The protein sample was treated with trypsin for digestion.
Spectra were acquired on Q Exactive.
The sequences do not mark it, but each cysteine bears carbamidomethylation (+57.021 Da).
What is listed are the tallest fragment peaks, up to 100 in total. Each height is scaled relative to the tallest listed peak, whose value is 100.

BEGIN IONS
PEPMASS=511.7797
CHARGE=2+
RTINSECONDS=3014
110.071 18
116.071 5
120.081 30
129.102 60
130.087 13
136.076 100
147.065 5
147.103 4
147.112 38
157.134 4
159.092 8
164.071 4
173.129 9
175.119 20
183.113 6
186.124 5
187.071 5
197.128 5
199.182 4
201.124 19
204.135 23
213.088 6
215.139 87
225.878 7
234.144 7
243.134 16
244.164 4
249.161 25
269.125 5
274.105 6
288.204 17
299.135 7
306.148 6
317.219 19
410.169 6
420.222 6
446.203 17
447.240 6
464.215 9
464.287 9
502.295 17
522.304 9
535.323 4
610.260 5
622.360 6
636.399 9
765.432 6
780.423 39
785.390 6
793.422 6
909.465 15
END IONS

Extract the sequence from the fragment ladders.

The precursor has m/z 511.7797 and charge 2+, which gives a neutral mass of 1021.545 Da.

y ions in order from the C-terminus, measured from water plus a proton (19.018):
y1 147.112: +128.094 = K
y2 204.135: +57.023 = G
y3 317.219: +113.084 = L/I
y4 464.287: +147.068 = F
y5 535.323: +71.036 = A
y6 622.360: +87.037 = S
y8 780.423: +158.063 = possibly A + S, or G + T
y9 909.465: +129.042 = E
Delta (MH+ - last y): 113.09 = L/I

What the steps support is LE<gap 158.063>SAFLGK; they leave the rest open. I and L are not distinguished.

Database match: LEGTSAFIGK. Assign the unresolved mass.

158.063 Da is GT, whose residues add up to 158.069.
Peptide mass: 1021.544 Da (calculated).

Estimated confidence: secure, 99%
Annotation: 120.081 immonium F | 129.102 y1-H2O | 130.087 y1-NH3 | 147.112 y1 | 186.124 y2-H2O | 204.135 y2 | 215.139 a2 | 243.134 b2 | 317.219 y3 | 464.287 y4 | 535.323 y5 | 622.360 y6 | 780.423 y8 | 909.465 y9